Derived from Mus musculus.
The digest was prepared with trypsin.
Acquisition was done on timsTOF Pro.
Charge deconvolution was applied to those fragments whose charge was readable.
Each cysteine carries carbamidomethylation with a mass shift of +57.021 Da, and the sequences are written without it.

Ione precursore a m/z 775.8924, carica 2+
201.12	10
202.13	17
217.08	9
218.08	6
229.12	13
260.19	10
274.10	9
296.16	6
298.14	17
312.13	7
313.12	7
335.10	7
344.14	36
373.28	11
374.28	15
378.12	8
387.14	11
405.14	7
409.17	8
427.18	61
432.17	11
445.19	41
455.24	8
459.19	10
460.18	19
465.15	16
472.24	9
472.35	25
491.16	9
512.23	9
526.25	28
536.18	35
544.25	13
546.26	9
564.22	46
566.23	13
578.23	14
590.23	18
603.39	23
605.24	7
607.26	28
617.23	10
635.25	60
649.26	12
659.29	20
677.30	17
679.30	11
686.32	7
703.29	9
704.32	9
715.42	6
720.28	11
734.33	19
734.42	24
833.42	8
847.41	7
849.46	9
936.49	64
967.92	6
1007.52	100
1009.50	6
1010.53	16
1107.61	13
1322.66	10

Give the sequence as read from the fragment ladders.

Neutral mass 1549.770 Da (precursor m/z 775.8924, 2+).

y series | from C-terminus | start H2O + H+ (19.018):
y2 260.19: +241.17 = a gap (could be K + L/I, in either order)
y3 373.28: +113.09 = L/I
y4 472.35: +99.07 = V
y5 603.39: +131.04 = M
y6 734.42: +131.03 = M
y7 849.46: +115.04 = D
y8 936.49: +87.03 = S
y9 1007.52: +71.03 = A
y(n) 1322.66: +315.14 = a gap (could be E + W, in either order)
Final y -> MH+: 228.12 = a gap (could be D + L/I, or E + V, in either order)

b fragments, read from the N-terminus, starting with one proton (1.007):
b2 229.12: +228.11 = a gap (could be D + L/I, or E + V, or M + P, in either order)
b3 344.14: +115.02 = D
b4 445.19: +101.05 = T
b5 544.25: +99.06 = V

So far the sequence reads <gap 228.11>DTVASDMMVL<gap 241.17>, with masses in place of the unread parts. Mass does not tell L from I, so L stands for either.

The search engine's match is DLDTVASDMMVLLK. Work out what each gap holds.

Gap 228.11 -> DL (228.111)
Gap 241.17 -> LK (241.179)
Total: 1549.773 Da calculated, 1549.770 Da from the precursor.

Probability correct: 99%
Ion assignments: 1007.52 is y9; 936.49 is y8; 427.18 is b4-H2O; 445.19 is b4; 344.14 is b3; 526.25 is b5-H2O; 472.35 is y4; 734.42 is y6; 603.39 is y5; 465.15 is SDMM internal; 229.12 is b2; 544.25 is b5; 373.28 is y3; 260.19 is y2; 201.12 is a2; 1322.66 is y12; 217.08 is DT internal; 849.46 is y7; 274.10 is ASD internal; 378.12 is DMM internal; 405.14 is ASDM internal